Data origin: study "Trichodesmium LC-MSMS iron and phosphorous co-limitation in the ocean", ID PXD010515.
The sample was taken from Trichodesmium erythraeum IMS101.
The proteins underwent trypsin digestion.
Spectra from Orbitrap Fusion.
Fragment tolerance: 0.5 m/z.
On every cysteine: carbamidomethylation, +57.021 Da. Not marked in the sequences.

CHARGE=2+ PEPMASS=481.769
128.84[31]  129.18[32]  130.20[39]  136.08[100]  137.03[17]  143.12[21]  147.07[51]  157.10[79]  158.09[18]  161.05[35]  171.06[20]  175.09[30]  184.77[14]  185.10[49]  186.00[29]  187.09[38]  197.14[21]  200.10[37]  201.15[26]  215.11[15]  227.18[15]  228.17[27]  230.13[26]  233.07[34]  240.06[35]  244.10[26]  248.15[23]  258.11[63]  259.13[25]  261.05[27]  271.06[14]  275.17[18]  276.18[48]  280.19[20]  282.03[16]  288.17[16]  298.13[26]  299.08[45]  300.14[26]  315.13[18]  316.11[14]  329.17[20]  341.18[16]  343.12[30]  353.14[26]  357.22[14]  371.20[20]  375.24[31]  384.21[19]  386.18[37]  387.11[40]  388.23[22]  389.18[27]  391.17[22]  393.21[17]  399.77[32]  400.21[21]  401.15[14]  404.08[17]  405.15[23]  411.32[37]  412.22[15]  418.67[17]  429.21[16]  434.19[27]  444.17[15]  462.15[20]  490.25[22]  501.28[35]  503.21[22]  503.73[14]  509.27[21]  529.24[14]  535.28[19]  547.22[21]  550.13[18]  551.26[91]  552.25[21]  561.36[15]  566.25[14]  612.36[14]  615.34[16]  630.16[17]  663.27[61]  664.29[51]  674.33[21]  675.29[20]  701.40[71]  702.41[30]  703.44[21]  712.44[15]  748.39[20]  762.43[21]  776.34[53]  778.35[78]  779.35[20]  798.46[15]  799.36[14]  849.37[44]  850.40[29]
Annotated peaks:
y1 +K: 147.07
y2 +E: 276.18
y3 +Q: 404.08
y4 +F: 551.26
y5 +I: 664.29
y6 +N: 778.35
y7 +A: 849.37
b2 +LA: 185.10
b3 +N: 299.08
b3-NH3: 282.03
a2: 157.10
a3: 271.06
y4 M+1: 552.25
y6 M+1: 779.35
y7 M+1: 850.40
Sequences that fit:
1. LANIFQEK: 99%
Modified residues: none | Molecular formula: C44H71N11O13 | Theoretical neutral mass: 961.5233 Da | Matched intensity: 23% | Backbone bonds with an ion: 7 of 7 | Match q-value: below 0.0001 | Order not shown by the fragments: none